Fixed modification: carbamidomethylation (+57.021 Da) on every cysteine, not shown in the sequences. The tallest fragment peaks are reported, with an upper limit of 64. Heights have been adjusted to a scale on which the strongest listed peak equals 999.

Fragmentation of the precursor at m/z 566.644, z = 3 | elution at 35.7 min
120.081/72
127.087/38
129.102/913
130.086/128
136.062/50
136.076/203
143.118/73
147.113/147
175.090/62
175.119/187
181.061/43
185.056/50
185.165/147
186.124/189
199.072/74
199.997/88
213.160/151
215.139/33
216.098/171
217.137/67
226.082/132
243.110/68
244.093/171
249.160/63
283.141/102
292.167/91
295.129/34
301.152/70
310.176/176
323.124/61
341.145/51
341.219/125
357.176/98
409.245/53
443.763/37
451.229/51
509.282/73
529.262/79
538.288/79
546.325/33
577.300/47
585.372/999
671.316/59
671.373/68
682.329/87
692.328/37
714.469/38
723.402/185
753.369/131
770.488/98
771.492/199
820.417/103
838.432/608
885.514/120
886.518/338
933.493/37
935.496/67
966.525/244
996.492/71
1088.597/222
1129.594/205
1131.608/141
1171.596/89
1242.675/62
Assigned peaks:
  147.113 y1
  310.176 y2
  409.245 y3
  538.288 y4
  723.402 y6
  838.432 y7
  966.525 y8
  1129.594 y9
  1242.675 y10
  671.373 y11^2
  244.093 b2
  357.176 b3
  129.102 y1-18
  130.086 y1-17
  292.167 y2-18
  820.417 y7-18
  226.082 b2-18
  216.098 a2
  301.152 internal KDG
  136.076 Y immonium
Match: NELVLYKDGKEVYK (confident, 99%)
Formula: C78H124N18O24
Theoretical neutral mass: 1696.9036 Da
Share of listed intensity explained: 44%
Backbone bonds with an ion: 11 of 13
Observed mass: 1696.910 Da
Stretches of unproven order: N1-E2, G9-K10

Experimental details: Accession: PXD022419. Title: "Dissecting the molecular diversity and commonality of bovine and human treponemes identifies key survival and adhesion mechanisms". The sample: organism: Treponema phagedenis; material: cell pellet. The digesting enzyme was trypsin. Spectra from Q Exactive.